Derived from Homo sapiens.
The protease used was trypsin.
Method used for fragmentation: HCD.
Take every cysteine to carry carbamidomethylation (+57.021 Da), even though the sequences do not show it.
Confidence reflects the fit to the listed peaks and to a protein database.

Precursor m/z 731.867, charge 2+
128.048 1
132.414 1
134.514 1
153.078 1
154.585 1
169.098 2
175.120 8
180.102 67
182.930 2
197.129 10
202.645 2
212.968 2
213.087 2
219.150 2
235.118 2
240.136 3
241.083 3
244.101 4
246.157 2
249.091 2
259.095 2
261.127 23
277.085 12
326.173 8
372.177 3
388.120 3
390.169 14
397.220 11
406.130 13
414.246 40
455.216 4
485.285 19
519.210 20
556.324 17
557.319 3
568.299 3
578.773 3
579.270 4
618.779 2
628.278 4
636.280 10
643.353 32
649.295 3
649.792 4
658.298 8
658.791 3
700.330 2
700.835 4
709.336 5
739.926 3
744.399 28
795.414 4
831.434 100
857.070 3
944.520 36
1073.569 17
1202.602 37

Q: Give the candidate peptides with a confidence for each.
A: LM[Oxidation]EEISTSAAPAAR
Confidence: near certain, 99%

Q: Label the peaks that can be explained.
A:
| m/z | ion |
|---|---|
| 831.434 | y9 |
| 414.246 | y4 |
| 1202.602 | y12 |
| 944.520 | y10 |
| 643.353 | y7 |
| 744.399 | y8 |
| 261.127 | b2 |
| 519.210 | b4 |
| 485.285 | y5 |
| 556.324 | y6 |
| 1073.569 | y11 |
| 390.169 | b3 |
| 406.130 | int. M[Oxidation]EE |
| 277.085 | int. M[Oxidation]E |
| 397.220 | y4-NH3 |
| 197.129 | b2-CH4SO |
| 175.120 | y1 |
| 326.173 | b3-CH4SO |
| 455.216 | b4-CH4SO |
| 240.136 | int. AAP |
| 388.120 | int. M[Oxidation]EE-H2O |
| 372.177 | int. EEI |
| 241.083 | int. EE-H2O |
| 568.299 | b5-CH4SO |
| 169.098 | int. AP |
| 259.095 | int. EE |
| 246.157 | y2 |
| 249.091 | int. M[Oxidation]E-CO |

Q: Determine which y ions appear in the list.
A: y1, y2, y4, y5, y6, y7, y8, y9, y10, y11 and y12.

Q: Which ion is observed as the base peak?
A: m/z 831.434 is y9: the last 9 residues (STSAAPAAR), charge 1+.

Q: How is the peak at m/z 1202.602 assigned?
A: m/z 1202.602 is due to y12, that is, the last 12 residues (EEISTSAAPAAR), charge 1+.